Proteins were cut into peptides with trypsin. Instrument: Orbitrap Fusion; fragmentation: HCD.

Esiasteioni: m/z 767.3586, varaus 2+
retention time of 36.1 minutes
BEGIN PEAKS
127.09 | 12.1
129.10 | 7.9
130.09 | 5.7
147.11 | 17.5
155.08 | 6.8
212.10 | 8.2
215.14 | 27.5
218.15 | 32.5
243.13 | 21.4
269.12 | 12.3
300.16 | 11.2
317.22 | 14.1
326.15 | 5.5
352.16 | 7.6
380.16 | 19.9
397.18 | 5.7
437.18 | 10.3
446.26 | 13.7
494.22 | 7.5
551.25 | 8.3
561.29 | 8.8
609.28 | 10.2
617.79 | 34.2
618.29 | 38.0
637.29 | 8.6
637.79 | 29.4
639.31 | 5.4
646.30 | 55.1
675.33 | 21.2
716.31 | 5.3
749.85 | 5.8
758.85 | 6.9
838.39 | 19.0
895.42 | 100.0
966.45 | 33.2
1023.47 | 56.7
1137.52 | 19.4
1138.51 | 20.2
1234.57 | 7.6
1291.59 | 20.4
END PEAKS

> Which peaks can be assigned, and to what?
y1 147.11, y2 218.15, y3 317.22, y4 446.26, y5 561.29, y6 675.33, y7 838.39, y8 895.42, y9 966.45, y10 1023.47, y11 1137.52, y12 1234.57, y12++ 617.79, y13 1291.59, y13++ 646.30, b2 243.13, b3 300.16, b7 639.31, y1-H2O 129.10, y1-NH3 130.09, y12-NH3++ 609.28, y13-H2O++ 637.29, y13-NH3++ 637.79, b5-NH3 494.22, b6-NH3 551.25, a2 215.14, precursor-NH3++ 758.85, GP-CO internal 127.09, GP internal 155.08, PN internal 212.10, GPN internal 269.12, GPNG internal 326.15, PNGAG internal 397.18, y12++ iso1 618.29, y11 iso1 1138.51

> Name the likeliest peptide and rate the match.
LEGPNGAGYNDEVAK, fairly high

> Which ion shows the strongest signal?
The annotation at m/z 895.42 is y8, which stands for the last 8 residues (GYNDEVAK), charge 1+.

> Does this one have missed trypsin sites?
No missed sites.

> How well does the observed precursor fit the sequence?
-5.2 ppm, based on a calculated m/z of 767.3626.